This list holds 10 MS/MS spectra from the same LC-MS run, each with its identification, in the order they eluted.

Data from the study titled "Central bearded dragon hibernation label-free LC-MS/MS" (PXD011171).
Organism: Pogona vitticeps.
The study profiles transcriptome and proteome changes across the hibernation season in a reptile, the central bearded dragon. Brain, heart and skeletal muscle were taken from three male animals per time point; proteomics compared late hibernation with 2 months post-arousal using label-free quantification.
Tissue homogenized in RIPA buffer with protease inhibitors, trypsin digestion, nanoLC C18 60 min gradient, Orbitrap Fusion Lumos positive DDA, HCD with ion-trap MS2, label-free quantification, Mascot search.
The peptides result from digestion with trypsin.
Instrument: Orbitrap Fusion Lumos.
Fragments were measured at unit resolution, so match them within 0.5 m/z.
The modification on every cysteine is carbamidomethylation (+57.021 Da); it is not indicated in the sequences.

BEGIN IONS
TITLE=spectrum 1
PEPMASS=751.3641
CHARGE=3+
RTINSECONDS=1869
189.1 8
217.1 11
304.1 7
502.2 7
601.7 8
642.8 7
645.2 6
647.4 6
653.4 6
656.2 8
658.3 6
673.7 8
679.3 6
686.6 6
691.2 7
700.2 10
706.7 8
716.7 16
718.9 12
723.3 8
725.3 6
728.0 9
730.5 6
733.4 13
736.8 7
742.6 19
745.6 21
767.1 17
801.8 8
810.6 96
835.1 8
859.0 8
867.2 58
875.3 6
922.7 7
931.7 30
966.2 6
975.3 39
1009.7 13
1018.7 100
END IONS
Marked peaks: y10^2 at 601.7, y12^2 at 716.7, y13^2 at 767.1, y14^2 at 810.6, y15^2 at 867.2, y16^2 at 931.7, y17^2 at 975.3, y18^2 at 1018.7, b2 at 217.1, b3 at 304.1, y17-H2O^2 at 966.2, y18-H2O^2 at 1009.7, b5-H2O at 502.2, b14-H2O^2 at 725.3, a2 at 189.1, y14-H2O^2 or y14-NH3^2 at 801.8, parent-H2O^3 at 745.6
Candidate: SESSEISTTESNQSTPQKRR [90%]
Chemical formula: C88H150N30O39
Monoisotopic mass: 2251.0676 Da
Backbone bonds with an ion: 8 of 19
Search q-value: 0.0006
Organism: Pogona vitticeps

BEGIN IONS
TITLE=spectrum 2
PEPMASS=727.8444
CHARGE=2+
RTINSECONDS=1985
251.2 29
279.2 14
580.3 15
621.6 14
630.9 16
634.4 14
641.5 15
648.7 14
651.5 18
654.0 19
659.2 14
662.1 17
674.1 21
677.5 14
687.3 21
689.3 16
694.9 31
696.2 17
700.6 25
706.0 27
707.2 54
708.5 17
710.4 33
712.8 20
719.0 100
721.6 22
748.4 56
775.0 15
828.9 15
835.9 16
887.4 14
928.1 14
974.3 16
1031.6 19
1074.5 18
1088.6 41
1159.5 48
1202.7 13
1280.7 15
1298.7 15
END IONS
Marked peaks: y7 at 651.5, y8 at 748.4, b2 at 279.2, b7 at 707.2, b14 at 1280.7, y7-NH3 at 634.4, y9-NH3 at 887.4, y13-NH3 at 1159.5, b7-H2O at 689.3, a2 at 251.2, b11-H2O or y11-NH3 at 1031.6, b12-H2O or y12-NH3 at 1088.6, parent-H2O^2 at 719.0
Candidate: MFAGGSRPSTGGSSR [90%]
Chemical formula: C58H95N21O21S
Monoisotopic mass: 1453.6732 Da
Backbone bonds with an ion: 4 of 14
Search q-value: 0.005
Organism: Pogona vitticeps

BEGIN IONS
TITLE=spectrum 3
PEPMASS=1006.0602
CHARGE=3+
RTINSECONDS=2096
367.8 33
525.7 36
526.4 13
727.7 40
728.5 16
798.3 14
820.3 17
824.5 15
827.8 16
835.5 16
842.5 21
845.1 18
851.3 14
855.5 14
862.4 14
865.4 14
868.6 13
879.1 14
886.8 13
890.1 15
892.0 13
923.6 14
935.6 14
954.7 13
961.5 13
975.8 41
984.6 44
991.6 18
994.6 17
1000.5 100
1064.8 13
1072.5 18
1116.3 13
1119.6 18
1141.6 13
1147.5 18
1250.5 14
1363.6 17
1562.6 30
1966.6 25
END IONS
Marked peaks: y5^2 at 367.8, y8^2 at 525.7, y11^2 at 727.7, y13^2 at 842.5, y15^2 at 935.6, y17^2 at 1072.5, y20^2 at 1250.5, b9 at 1147.5, b13 at 1562.6, b16 at 1966.6, b7-H2O at 855.5, a9 at 1119.6
Candidate: CISRNLECNGENDCEDNSDERNCR [90%]
Chemical formula: C110H178N42O50S4
Monoisotopic mass: 3015.1560 Da
Backbone bonds with an ion: 7 of 23
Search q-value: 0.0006
Organism: Pogona vitticeps

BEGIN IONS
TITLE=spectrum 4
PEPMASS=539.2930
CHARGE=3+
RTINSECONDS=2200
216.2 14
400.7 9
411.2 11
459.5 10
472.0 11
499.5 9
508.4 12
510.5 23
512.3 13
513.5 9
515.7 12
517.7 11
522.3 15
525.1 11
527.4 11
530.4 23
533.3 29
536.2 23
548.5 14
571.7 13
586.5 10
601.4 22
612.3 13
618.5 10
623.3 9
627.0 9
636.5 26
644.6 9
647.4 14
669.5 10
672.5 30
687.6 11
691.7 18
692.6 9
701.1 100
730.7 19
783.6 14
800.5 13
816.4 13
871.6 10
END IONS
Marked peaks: y4 at 459.5, y5 at 530.4, y6 at 601.4, y7 at 672.5, y8 at 800.5, y9 at 871.6, y10^2 at 472.0, y13^2 at 636.5, y14^2 at 701.1, b2 at 216.2, b8 at 816.4, b10^2 at 508.4, b13-H2O^2 at 627.0
Candidate: SKEEAEAAKAAALQAK [99%]
Chemical formula: C68H118N20O25
Monoisotopic mass: 1614.8577 Da
Backbone bonds with an ion: 9 of 15
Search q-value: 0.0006
Organism: Pogona vitticeps

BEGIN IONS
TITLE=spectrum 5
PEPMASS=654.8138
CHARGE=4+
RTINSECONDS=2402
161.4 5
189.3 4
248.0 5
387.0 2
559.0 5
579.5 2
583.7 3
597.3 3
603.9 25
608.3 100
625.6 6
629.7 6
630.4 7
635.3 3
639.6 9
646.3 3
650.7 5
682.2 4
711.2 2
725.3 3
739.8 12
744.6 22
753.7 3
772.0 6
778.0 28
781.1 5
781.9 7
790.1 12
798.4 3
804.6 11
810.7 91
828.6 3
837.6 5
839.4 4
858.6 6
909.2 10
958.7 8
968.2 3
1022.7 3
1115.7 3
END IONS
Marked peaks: y8^2 at 597.3, y11^2 at 739.8, y12^2 at 790.1, y14^2 at 909.2, y15^2 at 958.7, y15^3 at 639.6, y16^2 at 1022.7, y16^3 at 682.2, y18^2 at 1115.7, y19^3 at 778.0
Candidate: TSPTGEKVTHTGQVYEEYDYRR [99%]
Chemical formula: C113H170N32O40
Monoisotopic mass: 2615.2252 Da
Backbone bonds with an ion: 8 of 21
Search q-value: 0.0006
Organism: Pogona vitticeps

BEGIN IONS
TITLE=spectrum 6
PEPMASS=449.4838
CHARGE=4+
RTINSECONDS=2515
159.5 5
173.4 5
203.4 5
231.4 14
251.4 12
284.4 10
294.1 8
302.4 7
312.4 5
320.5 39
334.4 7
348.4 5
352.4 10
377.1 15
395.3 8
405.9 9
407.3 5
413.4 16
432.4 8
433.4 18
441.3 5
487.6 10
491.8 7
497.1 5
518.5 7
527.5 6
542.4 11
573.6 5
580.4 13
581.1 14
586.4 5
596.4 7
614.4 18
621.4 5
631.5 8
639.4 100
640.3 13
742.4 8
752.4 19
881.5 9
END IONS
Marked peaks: y2 at 312.4, y3 at 413.4, y4 at 542.4, y5 at 639.4, y5^2 at 320.5, y6 at 752.4, y6^2 at 377.1, y7 at 881.5, y7^2 at 441.3, y8^2 at 491.8, y9^2 at 527.5, b2 at 251.4, b3 at 352.4, b5 at 614.4, b7^2 at 407.3, y3-H2O at 395.3, y5-H2O at 621.4, y7-H2O^2 at 432.4, y9-H2O^2 at 518.5, b3-H2O at 334.4, b4-H2O at 433.4, b5-H2O at 596.4, a5 at 586.4, y5 iso1 at 640.3
Candidate: LHTVYQATELPETHR [99%]
Chemical formula: C79H123N23O25
Monoisotopic mass: 1793.9060 Da
Backbone bonds with an ion: 11 of 14
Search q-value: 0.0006
Organism: Pogona vitticeps

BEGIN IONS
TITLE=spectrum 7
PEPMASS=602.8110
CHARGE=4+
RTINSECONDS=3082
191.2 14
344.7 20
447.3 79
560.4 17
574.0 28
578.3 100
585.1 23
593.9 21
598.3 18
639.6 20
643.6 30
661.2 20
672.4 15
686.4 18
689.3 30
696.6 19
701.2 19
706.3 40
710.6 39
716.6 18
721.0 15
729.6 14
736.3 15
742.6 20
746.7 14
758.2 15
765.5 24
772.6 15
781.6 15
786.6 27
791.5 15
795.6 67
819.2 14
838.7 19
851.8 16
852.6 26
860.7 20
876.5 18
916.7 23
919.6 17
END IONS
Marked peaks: y4 at 447.3, y5 at 578.3, y6 at 706.3, y8 at 876.5, b7 at 791.5, b8 at 919.6, b12^2 at 661.2, b13^2 at 710.6, b15^2 at 795.6, y5-H2O at 560.4, y6-NH3 at 689.3, y12-H2O^2 at 643.6, b14-H2O^2 at 758.2, b15-H2O^2 at 786.6, a2 at 191.2
Candidate: AFSEDKLKEGQSVIGLQMGTNR [90%]
Chemical formula: C102H170N30O35S
Monoisotopic mass: 2407.2166 Da
Backbone bonds with an ion: 9 of 21
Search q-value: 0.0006
Organism: Pogona vitticeps

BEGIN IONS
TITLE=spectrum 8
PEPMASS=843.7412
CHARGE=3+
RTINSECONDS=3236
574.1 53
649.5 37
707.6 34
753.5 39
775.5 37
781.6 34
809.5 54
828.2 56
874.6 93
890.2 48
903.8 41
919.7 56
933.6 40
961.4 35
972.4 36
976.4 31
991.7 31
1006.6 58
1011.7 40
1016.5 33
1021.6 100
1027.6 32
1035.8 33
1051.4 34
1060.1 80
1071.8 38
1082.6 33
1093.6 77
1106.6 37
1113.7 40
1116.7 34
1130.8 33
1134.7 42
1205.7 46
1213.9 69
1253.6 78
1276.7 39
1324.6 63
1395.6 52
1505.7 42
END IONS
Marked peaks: y8 at 919.7, y9 at 1006.6, y10 at 1093.6, y11 at 1253.6, y12 at 1324.6, y13 at 1395.6, b7 at 775.5, b8 at 874.6, b9 at 1021.6, b10 at 1134.7, b11 at 1205.7, b12 at 1276.7, b10-H2O at 1116.7
Candidate: VRFEDGAVFLAACSSGDTDEVKR [90%]
Chemical formula: C107H169N31O38S
Monoisotopic mass: 2528.1966 Da
Backbone bonds with an ion: 9 of 22
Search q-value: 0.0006
Organism: Pogona vitticeps

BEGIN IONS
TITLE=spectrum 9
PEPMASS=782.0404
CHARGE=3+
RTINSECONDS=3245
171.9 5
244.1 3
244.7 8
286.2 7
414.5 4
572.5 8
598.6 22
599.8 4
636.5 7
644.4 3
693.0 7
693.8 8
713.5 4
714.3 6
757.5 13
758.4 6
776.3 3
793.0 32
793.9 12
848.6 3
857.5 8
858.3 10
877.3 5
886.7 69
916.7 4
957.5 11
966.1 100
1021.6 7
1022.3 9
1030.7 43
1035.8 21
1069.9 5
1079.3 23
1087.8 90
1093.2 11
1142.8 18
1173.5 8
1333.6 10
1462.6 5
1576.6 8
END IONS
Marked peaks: y2 at 244.1, y5 at 598.6, y6 at 713.5, y9 at 1142.8, y10^2 at 636.5, y11^2 at 693.0, y12^2 at 757.5, y13^2 at 793.0, y14^2 at 857.5, y16^2 at 966.1, y16^3 at 644.4, y17^2 at 1030.7, y18^2 at 1087.8, y14-H2O^2 at 848.6, y17-H2O^2 at 1021.6, parent-H2O^3 at 776.3, y5 iso1 at 599.8
Candidate: AVNECGEAEIECRLDVRVPQ [99%]
Chemical formula: C95H158N30O35S2
Monoisotopic mass: 2343.0947 Da
Backbone bonds with an ion: 12 of 19
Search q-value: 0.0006
Organism: Pogona vitticeps

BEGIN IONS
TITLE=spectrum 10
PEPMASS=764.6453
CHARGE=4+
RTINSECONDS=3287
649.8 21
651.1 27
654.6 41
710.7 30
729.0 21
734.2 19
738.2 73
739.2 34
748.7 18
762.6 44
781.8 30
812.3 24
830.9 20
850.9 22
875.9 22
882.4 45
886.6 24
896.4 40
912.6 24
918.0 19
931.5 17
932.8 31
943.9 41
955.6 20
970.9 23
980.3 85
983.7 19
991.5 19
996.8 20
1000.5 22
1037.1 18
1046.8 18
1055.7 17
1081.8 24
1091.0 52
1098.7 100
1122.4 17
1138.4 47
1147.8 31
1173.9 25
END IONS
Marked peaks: y5 at 649.8, y6 at 762.6, y7 at 875.9, y8 at 932.8, y9 at 1046.8, y10 at 1147.8, y17^2 at 931.5, y19^2 at 1037.1, y21^2 at 1138.4, y22^2 at 1173.9, b6 at 710.7, b7 at 781.8, b9 at 983.7, b10 at 1098.7, b21^2 at 1091.0, b10-NH3 at 1081.8, b19-H2O^2 at 996.8
Candidate: KIEPELASDDPVTSHDSSTNGLINFIKK [90%]
Chemical formula: C133H215N35O47
Monoisotopic mass: 3054.5510 Da
Backbone bonds with an ion: 11 of 27
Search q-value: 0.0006
Organism: Pogona vitticeps